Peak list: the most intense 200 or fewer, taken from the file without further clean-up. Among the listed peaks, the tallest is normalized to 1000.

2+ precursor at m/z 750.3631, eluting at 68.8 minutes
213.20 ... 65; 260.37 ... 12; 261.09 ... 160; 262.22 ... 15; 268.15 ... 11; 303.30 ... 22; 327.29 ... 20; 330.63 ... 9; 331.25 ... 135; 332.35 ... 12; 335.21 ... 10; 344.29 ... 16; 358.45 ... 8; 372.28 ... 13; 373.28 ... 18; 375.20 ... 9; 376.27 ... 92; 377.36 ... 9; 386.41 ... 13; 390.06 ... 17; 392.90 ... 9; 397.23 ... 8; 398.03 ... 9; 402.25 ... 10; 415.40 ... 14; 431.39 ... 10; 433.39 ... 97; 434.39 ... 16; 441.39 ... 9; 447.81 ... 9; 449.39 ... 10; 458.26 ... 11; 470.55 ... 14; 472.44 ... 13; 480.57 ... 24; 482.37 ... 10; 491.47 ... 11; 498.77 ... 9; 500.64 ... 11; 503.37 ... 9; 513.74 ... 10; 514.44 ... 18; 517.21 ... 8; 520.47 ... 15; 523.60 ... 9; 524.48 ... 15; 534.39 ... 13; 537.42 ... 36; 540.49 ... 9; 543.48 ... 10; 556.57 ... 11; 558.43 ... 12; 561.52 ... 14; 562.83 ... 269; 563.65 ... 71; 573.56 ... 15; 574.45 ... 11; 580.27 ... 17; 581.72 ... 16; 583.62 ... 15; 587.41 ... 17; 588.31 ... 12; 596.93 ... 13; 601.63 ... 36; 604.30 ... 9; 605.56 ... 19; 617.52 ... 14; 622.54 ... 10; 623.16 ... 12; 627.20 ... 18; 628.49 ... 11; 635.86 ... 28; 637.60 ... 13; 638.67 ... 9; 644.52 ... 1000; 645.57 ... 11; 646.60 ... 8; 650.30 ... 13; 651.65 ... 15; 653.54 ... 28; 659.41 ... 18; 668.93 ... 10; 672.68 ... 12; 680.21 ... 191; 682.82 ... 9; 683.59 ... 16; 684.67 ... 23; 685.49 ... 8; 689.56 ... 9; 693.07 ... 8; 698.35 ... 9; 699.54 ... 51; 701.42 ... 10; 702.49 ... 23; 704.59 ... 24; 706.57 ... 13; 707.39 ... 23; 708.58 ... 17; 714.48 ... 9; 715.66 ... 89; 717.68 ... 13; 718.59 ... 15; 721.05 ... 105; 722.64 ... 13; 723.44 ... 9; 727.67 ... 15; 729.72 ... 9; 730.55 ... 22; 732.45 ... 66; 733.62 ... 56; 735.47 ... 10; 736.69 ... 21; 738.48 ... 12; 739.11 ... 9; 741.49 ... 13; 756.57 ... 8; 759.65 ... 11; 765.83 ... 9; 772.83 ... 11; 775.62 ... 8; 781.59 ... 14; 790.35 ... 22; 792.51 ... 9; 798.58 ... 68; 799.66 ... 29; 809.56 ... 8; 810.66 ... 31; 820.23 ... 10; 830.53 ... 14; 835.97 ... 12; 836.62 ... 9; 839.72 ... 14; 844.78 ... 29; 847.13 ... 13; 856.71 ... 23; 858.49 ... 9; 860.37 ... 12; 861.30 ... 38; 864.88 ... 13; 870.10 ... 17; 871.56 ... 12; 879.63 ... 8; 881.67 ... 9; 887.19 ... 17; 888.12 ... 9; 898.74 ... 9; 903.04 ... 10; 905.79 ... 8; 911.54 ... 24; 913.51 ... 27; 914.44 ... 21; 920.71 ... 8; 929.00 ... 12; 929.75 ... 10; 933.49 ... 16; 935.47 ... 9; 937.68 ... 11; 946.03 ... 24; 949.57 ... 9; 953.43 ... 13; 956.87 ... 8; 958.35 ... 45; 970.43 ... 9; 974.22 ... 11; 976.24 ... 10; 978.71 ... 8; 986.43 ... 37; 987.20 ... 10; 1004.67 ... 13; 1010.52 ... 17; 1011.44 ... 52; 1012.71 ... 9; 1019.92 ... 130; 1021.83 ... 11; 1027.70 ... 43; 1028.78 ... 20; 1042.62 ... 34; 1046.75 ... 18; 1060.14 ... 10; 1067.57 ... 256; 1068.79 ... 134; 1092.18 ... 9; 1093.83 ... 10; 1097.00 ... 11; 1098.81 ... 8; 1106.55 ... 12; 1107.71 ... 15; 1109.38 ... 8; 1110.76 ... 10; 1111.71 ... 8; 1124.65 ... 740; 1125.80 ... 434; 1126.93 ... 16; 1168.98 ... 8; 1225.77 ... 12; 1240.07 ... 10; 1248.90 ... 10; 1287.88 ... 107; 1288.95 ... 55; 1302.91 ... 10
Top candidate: VLYPNDNFFE(+57.02)GK
Reliability: 40%
Other possibilities: VLYPNDNFFEGK(+57.02) [30%]
The fragments leave the site open.
Neutral mass: 1498.712 Da
Fragment matches (first sequence): 644.52 y10²⁺, 1124.65 y9, 1125.80 y9 iso1, 562.83 y9²⁺, 1287.88 y10, 376.27 b3, 213.20 b2, 1288.95 y10 iso1, 1027.70 y8, 537.42 y4, 913.51 y7, 702.49 b6, 1028.78 y8 iso1, 377.36 b3 iso1

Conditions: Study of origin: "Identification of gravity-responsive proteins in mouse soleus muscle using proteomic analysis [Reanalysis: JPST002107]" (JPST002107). Source species: Mus musculus. Experimental condition: strain: C57BL/6J; material: soleus muscle; treatment: spaceflight. Digestion of the proteins employed trypsin. Recorded on LTQ Orbitrap Elite. MS2 resolution: low (0.5 m/z tolerance).